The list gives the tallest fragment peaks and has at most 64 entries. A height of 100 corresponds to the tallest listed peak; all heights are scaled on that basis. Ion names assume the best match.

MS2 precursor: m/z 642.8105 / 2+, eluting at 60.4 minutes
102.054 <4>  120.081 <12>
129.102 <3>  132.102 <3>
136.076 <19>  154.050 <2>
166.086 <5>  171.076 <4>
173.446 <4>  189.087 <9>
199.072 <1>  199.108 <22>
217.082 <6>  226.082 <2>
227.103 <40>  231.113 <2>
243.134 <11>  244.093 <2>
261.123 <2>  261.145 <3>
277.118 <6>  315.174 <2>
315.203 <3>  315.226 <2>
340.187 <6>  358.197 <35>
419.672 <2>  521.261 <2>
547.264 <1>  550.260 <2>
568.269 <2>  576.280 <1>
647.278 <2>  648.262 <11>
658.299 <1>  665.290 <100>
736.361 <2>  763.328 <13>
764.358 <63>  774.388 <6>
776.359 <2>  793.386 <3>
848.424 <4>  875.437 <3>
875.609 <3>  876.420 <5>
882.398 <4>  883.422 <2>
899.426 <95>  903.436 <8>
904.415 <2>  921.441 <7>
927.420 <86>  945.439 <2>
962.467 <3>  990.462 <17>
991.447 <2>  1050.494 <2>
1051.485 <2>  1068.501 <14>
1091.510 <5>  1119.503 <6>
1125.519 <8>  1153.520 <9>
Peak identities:
| m/z | ion |
|---|---|
| 132.102 | y1 +I |
| 261.145 | y2 +E |
| 358.197 | y3 +P |
| 521.261 | y4 +Y |
| 550.260 | b4 |
| 665.290 | b5 +D |
| 764.358 | b6 +V |
| 927.420 | b7 +Y |
| 1153.520 | b9 +PE |
| 243.134 | y2-H2O |
| 340.187 | y3-H2O |
| 647.278 | b5-H2O |
| 648.262 | b5-NH3 |
| 736.361 | a6 |
| 899.426 | a7 |
| 1125.519 | a9 |
| 189.087 | int. TD-CO |
| 199.072 | int. TD-H2O |
| 199.108 | int. PE-CO |
| 217.082 | int. TD |
| 227.103 | int. PE |
| 261.123 | int. YP |
| 102.054 | E immonium |
| 136.076 | Y immonium |
Putative IDs:
- REYTDVYPEI | 0.99
Mass error: +2.4 ppm | Intensity explained: 76% | Bond coverage: 6 of 9 | Species: Homo sapiens | Measured neutral mass: 1283.606 Da | Order not shown by the fragments: R1-T4

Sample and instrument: The sample originates from Homo sapiens. Data were acquired on peptides that had not been treated with a protease. Acquisition instrument: Orbitrap Fusion.